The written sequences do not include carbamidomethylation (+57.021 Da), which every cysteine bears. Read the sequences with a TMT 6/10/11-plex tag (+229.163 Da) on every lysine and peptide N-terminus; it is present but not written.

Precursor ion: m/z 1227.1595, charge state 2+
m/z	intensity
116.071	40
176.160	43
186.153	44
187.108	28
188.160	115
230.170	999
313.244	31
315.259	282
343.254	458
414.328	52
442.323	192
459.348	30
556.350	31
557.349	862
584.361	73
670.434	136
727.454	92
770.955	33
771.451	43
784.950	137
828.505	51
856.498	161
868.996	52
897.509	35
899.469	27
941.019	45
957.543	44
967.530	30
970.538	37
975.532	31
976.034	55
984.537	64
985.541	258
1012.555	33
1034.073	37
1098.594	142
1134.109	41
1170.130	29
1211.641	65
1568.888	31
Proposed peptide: IVDLGEEPEKPAGSSVEAAP, probability 0.99
Mass error: -2.4 ppm
Explained intensity: 90%
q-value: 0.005
Source protein: Tripartite motif-containing protein 16 (Trim16, Q99PP9)
Position in protein: 537-556
Neutral mass: 2452.304 Da
Marked peaks: whole tag (230.170), b3 (557.349), b1 (343.254), a1 (315.259), b7 (985.541), b2 (442.323), b6 (856.498), b17 2+ (1098.594), b10 2+ (784.950), b4 (670.434), b5 (727.454), internal-PEK (584.361), b9 (1211.641), b15 2+ (984.537), b15-H2O 2+ iso1 (976.034), a2 (414.328), b12 2+ (868.996), a6 (828.505), b14 2+ (941.019), a7 (957.543), b18 2+ (1134.109), y1 (116.071), b16 2+ (1034.073), b13 2+ (897.509), b15-H2O 2+ (975.532), b10 (1568.888), b7-H2O (967.530), y2 (187.108)

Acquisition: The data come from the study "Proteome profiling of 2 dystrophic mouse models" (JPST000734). The specimen is from Mus musculus. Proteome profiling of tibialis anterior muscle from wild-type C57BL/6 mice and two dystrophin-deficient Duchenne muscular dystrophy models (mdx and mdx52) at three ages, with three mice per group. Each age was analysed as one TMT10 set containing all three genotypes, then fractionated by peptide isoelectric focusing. Sample details: strain: C57BL/6 background; material: tibialis anterior muscle; health: mixed: healthy and Duchenne muscular dystrophy models; time: 16 weeks of age; multiplexed genotypes: wild type, mdx, mdx52 (3 mice each); fraction: IEF fraction 12. Protease used: trypsin. The instrument in this experiment was Q Exactive; ions were fragmented by HCD.